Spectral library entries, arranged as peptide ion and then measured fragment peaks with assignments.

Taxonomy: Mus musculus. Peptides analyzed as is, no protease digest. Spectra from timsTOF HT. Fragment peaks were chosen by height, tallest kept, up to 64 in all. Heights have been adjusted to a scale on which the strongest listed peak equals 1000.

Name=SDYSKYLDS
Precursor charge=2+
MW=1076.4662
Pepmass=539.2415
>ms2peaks
(875.417 1000) [y7]  (712.350 909) [y6]  (607.309 404) [y5-H2O]  (857.405 312) [b7]  (520.276 273) [internal-KYLD]  (379.198 235) [internal-YSK]  (542.260 216) [internal-YSKY]  (726.314 212) [b6-H2O]
(744.324 206) [b6]  (366.131 200) [b3]  (771.375 183)  (655.350 182)  (216.130 153)  (770.379 152)  (494.225 149) [internal-DYSK]  (183.112 145)
(524.250 129)  (203.062 125) [b2]  (492.283 124) [internal-SKYL]  (429.202 123) [b7(2+)]  (644.693 119)  (518.923 108)  (392.180 108) [internal-YLD]  (363.176 106)
(972.421 103)  (465.518 102)  (695.337 100) [y6-NH3]  (405.250 97) [internal-KYL]  (221.073 93) [y2]  (627.357 93)  (625.314 92) [y5]  (307.147 90)
(535.300 89)  (462.708 87)  (695.363 87)  (361.183 86)  (433.245 85)  (717.332 85)  (745.849 84)  (770.348 84)
(517.679 83)  (694.347 82)  (654.995 81)  (709.359 81)  (656.343 76)  (511.555 76)  (516.282 75)  (558.532 75)
(607.962 75)  (972.433 75) [b8]  (479.997 73)  (490.955 73)  (549.989 73)  (610.363 72)  (392.204 70)  (199.103 70)
(416.207 70)  (297.157 69)  (770.365 69)  (515.537 68)  (520.294 68)  (646.902 68)  (694.335 68) [y6-H2O]  (475.260 67)
Certainty: 99%